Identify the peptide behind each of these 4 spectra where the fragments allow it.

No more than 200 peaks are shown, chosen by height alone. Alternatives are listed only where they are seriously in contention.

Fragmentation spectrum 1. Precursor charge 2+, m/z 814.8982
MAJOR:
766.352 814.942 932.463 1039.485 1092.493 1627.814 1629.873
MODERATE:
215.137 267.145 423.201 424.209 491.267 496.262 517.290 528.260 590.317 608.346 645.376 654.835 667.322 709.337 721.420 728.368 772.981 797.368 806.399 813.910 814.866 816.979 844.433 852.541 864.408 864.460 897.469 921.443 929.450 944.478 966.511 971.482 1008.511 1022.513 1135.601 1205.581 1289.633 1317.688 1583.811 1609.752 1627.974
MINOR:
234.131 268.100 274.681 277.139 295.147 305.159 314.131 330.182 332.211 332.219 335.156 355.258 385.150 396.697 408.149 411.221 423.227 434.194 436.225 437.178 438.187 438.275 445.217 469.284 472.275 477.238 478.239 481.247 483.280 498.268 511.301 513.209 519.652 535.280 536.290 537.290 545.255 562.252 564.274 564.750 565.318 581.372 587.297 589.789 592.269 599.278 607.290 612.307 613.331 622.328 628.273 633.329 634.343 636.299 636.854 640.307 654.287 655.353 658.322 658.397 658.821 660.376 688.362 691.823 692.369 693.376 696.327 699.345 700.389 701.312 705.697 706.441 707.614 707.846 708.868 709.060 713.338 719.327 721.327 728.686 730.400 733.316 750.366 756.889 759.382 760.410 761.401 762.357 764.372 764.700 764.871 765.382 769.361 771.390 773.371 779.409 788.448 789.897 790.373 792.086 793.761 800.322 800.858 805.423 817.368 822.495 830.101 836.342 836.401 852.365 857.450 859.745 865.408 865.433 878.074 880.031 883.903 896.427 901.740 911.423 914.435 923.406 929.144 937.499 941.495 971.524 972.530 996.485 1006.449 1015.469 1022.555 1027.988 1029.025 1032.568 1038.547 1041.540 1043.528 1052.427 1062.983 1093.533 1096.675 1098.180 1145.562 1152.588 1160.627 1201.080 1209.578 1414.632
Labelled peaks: y(4) at 434.194; y(5) at 562.252; y(6) at 709.337; y(7) at 766.352; y(8) at 865.433; y(10) at 1039.485; y(11) at 1152.588; y(13)^2+ at 707.846; y(14)^2+ at 764.372; b(2) at 215.137; b(4) at 477.238; b(5) at 590.317; prec-17^2+ at 806.399; y(14)^2+ iso1 at 764.871
Leading candidate: TIFDLSSVGFQGSDR (more likely than not, 80%); FFQLC(cam)SDNVWGVR at M+1 (less likely, 10%)
Precursor neutral mass: 1627.782 Da

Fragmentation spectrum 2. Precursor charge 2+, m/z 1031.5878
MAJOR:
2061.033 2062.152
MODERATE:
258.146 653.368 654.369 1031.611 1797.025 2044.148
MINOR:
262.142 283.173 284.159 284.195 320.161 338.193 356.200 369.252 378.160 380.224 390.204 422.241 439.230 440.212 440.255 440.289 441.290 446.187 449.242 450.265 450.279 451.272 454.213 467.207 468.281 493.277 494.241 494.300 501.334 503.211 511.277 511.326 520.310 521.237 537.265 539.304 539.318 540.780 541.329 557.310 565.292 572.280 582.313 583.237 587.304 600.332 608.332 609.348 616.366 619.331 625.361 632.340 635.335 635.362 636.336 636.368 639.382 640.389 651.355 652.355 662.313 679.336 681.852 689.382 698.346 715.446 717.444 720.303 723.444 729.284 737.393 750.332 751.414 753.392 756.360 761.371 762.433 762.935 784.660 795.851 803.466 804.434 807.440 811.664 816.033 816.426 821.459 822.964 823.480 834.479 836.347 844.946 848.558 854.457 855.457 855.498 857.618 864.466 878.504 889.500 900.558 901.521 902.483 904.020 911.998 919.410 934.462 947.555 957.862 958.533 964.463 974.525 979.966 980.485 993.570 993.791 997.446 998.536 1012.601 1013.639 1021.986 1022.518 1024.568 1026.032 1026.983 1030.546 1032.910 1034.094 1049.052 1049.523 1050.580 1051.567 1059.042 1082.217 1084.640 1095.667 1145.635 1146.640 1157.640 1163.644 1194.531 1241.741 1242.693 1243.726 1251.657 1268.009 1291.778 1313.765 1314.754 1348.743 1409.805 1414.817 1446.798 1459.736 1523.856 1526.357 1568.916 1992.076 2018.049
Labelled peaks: y(4) at 501.334; y(5) at 616.366; y(6) at 715.446; y(9) at 1012.601; y(14) at 1409.805; y(15) at 1523.856; y(15)^2+ at 762.433; y(19)^2+ at 947.555; b(5) at 468.281; b(6) at 539.318; b(7) at 653.368; b(9) at 821.459; b(12) at 1050.580; b(13) at 1163.644; b(16) at 1446.798; y(2)-17 at 258.146; y(18)-17^2+ at 889.500; b(5)-18 at 450.279; b(7)-18 at 635.362; b(9)-17 at 804.434; b(13)-18 at 1145.635; b(14)-18 at 1242.693; a(5) at 440.289; a(6) at 511.326; prec at 2062.152; a(5) iso1 at 441.290; y(15)^2+ iso1 at 762.935; b(13)-18 iso1 at 1146.640
Leading candidate: APVSLANPAGTALPSVDLLQK (highly likely, 90%)
Precursor neutral mass: 2061.161 Da

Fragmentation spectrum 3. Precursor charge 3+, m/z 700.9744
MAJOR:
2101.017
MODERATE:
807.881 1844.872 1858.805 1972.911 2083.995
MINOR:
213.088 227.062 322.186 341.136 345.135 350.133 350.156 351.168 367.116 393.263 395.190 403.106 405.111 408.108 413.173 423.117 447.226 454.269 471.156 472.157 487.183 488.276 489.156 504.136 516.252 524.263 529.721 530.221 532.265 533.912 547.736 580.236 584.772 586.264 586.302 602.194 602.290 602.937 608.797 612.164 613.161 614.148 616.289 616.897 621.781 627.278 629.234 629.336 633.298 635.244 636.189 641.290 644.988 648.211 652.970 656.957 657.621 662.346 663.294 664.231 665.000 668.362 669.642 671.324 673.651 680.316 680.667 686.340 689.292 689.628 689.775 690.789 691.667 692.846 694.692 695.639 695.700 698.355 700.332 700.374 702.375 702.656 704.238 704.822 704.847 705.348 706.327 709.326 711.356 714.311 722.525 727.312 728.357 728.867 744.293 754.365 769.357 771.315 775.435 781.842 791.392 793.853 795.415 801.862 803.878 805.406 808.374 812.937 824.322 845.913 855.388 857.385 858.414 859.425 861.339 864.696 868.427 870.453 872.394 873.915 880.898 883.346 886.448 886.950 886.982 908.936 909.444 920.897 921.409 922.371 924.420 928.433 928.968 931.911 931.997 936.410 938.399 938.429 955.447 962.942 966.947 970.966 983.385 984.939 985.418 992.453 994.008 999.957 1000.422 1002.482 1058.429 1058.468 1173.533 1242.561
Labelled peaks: y(5) at 532.265; y(9) at 1058.429; y(9)^2+ at 529.721; y(10)^2+ at 586.264; y(11) at 1242.561; y(11)^2+ at 621.781; y(12)^2+ at 671.324; y(14)^2+ at 807.881; y(15)^2+ at 872.394; y(16) at 1858.805; b(4) at 487.183; b(16)^2+ at 920.897; y(17)-18^2+ at 984.939; y(17)-17^2+ at 985.418; y(9)^2+ iso1 at 530.221
Leading candidate: NQDEC(cam)IVALHDC(cam)NGDVNK (almost certain, 99%)
Precursor neutral mass: 2099.901 Da

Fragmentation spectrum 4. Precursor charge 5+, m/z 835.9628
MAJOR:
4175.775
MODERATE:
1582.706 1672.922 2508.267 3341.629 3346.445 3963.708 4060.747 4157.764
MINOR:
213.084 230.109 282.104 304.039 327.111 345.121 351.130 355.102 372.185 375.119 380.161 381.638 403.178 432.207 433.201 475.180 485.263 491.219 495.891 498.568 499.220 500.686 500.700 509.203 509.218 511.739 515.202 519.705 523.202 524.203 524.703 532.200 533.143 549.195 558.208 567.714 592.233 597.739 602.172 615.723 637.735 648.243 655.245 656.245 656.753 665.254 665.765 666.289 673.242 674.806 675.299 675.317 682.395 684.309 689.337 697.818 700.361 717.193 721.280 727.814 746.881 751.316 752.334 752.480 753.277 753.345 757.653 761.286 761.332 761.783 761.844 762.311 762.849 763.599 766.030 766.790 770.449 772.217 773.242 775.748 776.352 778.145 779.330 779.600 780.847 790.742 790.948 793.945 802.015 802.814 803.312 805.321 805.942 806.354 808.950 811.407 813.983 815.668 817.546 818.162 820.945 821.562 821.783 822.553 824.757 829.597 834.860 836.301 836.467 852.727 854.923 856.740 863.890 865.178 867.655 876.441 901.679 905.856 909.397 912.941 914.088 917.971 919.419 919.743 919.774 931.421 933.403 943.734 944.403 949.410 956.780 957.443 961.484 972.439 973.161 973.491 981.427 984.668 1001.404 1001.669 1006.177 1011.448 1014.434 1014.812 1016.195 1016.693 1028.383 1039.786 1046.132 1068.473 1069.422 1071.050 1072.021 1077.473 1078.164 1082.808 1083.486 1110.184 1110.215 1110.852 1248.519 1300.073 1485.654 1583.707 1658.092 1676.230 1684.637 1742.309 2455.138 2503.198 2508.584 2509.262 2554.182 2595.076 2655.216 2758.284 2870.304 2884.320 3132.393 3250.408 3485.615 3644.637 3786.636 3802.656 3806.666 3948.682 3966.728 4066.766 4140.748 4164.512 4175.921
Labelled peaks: y(3) at 432.207; y(5) at 721.280; y(7) at 931.421; y(10)^2+ at 674.806; y(11) at 1485.654; y(11)^3+ at 495.891; y(12) at 1582.706; y(19) at 2455.138; y(20) at 2554.182; y(21) at 2655.216; y(22)^3+ at 919.419; y(23) at 2884.320; y(26)^3+ at 1077.473; y(28)^2+ at 1742.309; y(31) at 3963.708; y(32) at 4060.747; b(2) at 213.084; b(4) at 533.143; b(8)^2+ at 523.202; b(12)^2+ at 761.286; y(10)-17^2+ at 666.289; y(30)-17 at 3786.636; b(3)-18 at 355.102; b(8)-17 at 1028.383; b(9)-17^2+ at 558.208; b(10)-18^2+ at 637.735; b(13)-18^2+ at 802.814; a(3) at 345.121; prec at 4175.775; b(12)^2+ iso1 at 761.783; b(13)-18^2+ iso1 at 803.312; y(12) iso1 at 1583.707
Leading candidate: DPC(cam)C(cam)C(cam)RPVSC(cam)QTTVC(cam)RPVTC(cam)VPHC(cam)TRPIC(cam)EPC(cam)R (highly likely, 90%)
Precursor neutral mass: 4174.778 Da

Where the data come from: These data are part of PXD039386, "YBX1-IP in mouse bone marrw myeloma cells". Sample organism: Mus musculus. Sample conditions: material: bone marrow myeloma cells; treatment: immunoprecipitation with anti-YBX1 antibody; extract: YBX1 immunoprecipitate, in-gel trypsin digest. The digesting enzyme was trypsin. The peptide ions were fragmented by CID; the mass spectrometer was Q Exactive HF.